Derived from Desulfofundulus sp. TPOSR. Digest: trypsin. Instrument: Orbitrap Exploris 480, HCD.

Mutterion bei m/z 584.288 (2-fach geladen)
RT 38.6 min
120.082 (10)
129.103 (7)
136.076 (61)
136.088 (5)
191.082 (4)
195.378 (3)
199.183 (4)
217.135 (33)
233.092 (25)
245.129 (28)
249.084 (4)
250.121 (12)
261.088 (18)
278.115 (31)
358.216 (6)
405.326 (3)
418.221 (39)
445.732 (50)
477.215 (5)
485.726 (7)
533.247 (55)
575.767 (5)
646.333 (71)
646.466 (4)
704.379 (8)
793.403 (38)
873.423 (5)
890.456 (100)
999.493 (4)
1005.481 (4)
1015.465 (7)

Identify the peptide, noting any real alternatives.
YNPFLN[Deamidated]GRW, 0.99

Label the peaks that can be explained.
120.082 is F immonium, 136.076 is Y immonium, 217.135 is PF-CO internal, 245.129 is PF internal, 250.121 is a2, 261.088 is b2-NH3, 278.115 is b2, 358.216 is PFL internal, 418.221 is y3, 445.732 is y7²⁺, 533.247 is y4, 575.767 is prec-NH3²⁺, 646.333 is y5, 793.403 is y6, 873.423 is y7-NH3, 890.456 is y7

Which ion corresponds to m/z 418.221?
m/z 418.221 is due to y3, that is, the last 3 residues (GRW), charge 1+.